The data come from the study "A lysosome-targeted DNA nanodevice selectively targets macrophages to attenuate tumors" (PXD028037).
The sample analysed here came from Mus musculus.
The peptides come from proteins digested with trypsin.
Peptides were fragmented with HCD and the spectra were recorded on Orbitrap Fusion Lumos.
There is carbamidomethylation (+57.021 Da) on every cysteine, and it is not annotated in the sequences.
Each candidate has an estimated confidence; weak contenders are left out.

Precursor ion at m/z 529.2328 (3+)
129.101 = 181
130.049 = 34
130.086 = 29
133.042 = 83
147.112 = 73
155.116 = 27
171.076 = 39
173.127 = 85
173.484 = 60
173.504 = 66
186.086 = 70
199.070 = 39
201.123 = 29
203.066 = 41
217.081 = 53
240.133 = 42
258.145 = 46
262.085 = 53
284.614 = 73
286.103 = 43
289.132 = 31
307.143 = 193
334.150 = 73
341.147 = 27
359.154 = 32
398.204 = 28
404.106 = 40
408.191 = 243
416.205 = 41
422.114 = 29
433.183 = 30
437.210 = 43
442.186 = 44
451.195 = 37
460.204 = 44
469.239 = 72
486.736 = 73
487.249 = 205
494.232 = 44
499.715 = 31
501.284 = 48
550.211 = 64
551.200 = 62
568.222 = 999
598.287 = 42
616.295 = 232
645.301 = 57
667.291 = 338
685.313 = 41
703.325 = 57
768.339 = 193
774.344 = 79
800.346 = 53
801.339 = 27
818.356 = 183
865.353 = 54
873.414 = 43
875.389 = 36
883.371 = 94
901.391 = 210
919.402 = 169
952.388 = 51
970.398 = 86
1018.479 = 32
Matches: {"KEGTAESDTVCTCK": "99%"}
Calculated mass: 1584.6760 Da | Explained intensity: 85% | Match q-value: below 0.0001 | Species: Mus musculus | Precursor neutral mass: 1584.677 Da | Order not fixed by the main ion series: K1-E2, G3-A5
Peaks accounted for:
- 129.101: y1-18
- 130.086: y1-17
- 133.042: imm(C(cam))
- 147.112: y1
- 173.127: int. TV-28
- 199.070: int. ES-18
- 201.123: int. TV
- 203.066: int. SD
- 217.081: int. ES
- 240.133: b2-18
- 258.145: b2
- 262.085: int. CT
- 284.614: y4^2+
- 289.132: y2-18
- 307.143: y2
- 334.150: y5^2+
- 359.154: int. EGTA
- 398.204: b4-18
- 404.106: int. CTC-18
- 408.191: y3
- 422.114: int. CTC
- 433.183: y7-18^2+
- 442.186: y7^2+
- 451.195: b9-18^2+
- 460.204: b9^2+
- 469.239: b5-18
- 487.249: b5
- 550.211: y4-18
- 551.200: y4-17
- 568.222: y4
- 598.287: b6-18
- 616.295: b6
- 667.291: y5
- 685.313: b7-18
- 703.325: b7
- 768.339: y6
- 800.346: b8-18
- 818.356: b8
- 865.353: y7-18
- 883.371: y7
- 901.391: b9-18
- 919.402: b9
- 952.388: y8-18
- 970.398: y8
- 1018.479: b10